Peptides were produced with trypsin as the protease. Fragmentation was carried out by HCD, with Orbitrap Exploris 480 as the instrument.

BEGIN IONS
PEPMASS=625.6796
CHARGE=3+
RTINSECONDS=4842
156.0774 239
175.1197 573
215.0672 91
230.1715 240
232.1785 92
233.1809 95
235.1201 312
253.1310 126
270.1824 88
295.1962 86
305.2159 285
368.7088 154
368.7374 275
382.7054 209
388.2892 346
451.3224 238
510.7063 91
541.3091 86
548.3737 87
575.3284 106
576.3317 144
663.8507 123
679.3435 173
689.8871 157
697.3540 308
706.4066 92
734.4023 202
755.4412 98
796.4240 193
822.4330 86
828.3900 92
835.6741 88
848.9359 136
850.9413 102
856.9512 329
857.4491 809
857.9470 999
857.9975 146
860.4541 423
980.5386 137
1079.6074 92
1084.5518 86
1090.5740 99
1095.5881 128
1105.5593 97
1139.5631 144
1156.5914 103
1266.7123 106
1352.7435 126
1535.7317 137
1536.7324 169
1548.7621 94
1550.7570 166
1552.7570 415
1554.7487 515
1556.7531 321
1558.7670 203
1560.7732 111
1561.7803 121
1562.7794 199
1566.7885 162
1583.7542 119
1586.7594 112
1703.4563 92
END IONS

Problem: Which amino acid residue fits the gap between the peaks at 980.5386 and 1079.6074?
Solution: Observed difference: 99.0688. Matching residue: valine (V). Residue mass: 99.0684.

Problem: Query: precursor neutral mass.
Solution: By the relation M = (m/z − 1.00728) × 3, M is 1874.017 Da.

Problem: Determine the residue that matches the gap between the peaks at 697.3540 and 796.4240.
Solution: The residue matching the gap of 99.0700 is valine (V), residue mass 99.0684.

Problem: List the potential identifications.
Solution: [+304.2071]-SMSSVVEDK[+304.2071]ER
Reliability: 99%
Other candidates: none in contention

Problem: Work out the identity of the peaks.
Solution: {"y1": 175.1197, "cleaved tag": 305.2159, "y3^2+": 368.7374, "b4-H2O": 679.3435, "b4": 697.3540, "b5": 796.4240, "y5": 980.5386, "y6": 1079.6074, "b8": 1139.5631, "y9": 1352.7435}

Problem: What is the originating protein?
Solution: Krev interaction trapped protein 1 (Krit1, Q6S5J6), residues 274 to 284.